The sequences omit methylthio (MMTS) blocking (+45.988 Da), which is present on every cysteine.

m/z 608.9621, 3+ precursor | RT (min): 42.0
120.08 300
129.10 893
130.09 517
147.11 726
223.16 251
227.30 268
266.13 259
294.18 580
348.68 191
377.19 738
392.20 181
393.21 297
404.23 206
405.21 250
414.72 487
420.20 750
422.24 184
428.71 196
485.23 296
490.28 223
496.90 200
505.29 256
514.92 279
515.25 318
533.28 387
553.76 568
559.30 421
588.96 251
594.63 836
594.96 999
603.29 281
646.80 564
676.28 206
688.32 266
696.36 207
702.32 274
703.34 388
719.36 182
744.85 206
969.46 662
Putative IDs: unassigned
Neutral mass: 1823.864 Da

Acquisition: The material is from Arabidopsis thaliana. Conditions of this sample: strain: Col-0; material: seedlings, 7-day-old; extract: streptavidin pull-down of biotinylated proteins, on-bead trypsin digest. Digested with trypsin. Instrument: Orbitrap Exploris 480, HCD.